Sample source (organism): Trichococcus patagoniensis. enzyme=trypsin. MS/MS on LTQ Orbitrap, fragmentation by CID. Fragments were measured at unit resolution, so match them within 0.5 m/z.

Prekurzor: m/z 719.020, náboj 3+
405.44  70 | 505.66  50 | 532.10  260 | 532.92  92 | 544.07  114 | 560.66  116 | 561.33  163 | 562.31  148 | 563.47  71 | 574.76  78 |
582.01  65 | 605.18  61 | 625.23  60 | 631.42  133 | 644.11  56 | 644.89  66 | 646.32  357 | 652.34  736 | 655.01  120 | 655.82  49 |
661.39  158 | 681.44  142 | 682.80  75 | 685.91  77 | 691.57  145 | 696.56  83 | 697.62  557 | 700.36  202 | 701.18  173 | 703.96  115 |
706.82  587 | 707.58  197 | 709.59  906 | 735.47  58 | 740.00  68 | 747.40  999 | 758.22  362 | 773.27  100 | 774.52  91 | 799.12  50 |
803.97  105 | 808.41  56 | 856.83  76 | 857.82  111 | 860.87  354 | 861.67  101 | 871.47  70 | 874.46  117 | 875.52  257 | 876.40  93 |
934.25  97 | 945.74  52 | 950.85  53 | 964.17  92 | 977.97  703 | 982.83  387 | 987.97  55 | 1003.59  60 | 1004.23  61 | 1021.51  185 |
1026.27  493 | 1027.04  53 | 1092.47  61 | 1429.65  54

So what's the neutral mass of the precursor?
From (m/z − 1.00728) × 3 we get 2154.038 Da.

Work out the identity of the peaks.
y10^2: 582.01
y11^2: 631.42
y13^2: 747.40
y14^2: 803.97
y15^2: 860.87
y16^2: 934.25
y17^2: 977.97
y17^3: 652.34
y18^2: 1021.51
y18^3: 681.44
b10: 1092.47
b13: 1429.65
a7: 735.47
y9^2 or b5-NH3: 532.10

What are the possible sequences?
LSSM(+15.99)NITMVVVTHEM(+15.99)GFAR - near certain